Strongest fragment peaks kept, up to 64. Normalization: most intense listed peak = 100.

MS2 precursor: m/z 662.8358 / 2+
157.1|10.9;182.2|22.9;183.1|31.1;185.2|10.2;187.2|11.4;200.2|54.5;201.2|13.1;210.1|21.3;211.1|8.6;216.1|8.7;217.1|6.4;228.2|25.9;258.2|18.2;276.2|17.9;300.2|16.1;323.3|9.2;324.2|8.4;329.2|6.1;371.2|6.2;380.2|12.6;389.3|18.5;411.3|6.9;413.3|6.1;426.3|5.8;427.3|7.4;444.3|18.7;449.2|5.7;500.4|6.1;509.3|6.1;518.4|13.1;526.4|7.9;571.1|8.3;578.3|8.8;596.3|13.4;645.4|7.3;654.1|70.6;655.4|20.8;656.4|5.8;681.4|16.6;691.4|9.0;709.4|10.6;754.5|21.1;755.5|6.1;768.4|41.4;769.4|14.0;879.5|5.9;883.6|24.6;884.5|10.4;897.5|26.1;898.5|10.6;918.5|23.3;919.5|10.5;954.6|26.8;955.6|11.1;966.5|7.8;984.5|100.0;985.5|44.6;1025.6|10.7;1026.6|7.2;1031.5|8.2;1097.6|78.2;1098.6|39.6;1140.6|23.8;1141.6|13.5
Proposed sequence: QVISESYEIEK 99%
Molecular formula: C58H93N13O22; Theoretical neutral mass: 1323.6558 Da; Mass error: +0.9 ppm; Bond coverage: 8 of 10; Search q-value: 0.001; Measured neutral mass: 1323.657 Da
Annotation: a2 = 200.2, b2-H2O = 210.1, b2 = 228.2, y2-H2O = 258.2, y2 = 276.2, b3-H2O = 323.3, y3-H2O = 371.2, y3 = 389.3, b4-NH3 = 411.3, y7 2+ = 449.2, y4-H2O = 500.4, y4 = 518.4, parent-H2O 2+ = 654.1, y5 = 681.4, y6 = 768.4, y6 isotope = 769.4, y7-H2O = 879.5, y7 = 897.5, y7 isotope = 898.5, b8-H2O = 918.5, y8-H2O = 966.5, y8 = 984.5, y8 isotope = 985.5, b9-H2O = 1031.5, y9 = 1097.6, y9 isotope = 1098.6

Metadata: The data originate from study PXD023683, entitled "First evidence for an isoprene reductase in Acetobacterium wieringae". Experimental condition: organism: enrichment culture (Acetobacterium wieringae and Comamonas sp.); material: cells; medium: H2/bicarbonate minimal medium; treatment: no isoprene; time: 10 days. Proteolysis: trypsin. Tandem mass spectra were obtained on Orbitrap Fusion Lumos by means of HCD fragmentation. MS2 resolution: low (0.5 m/z tolerance).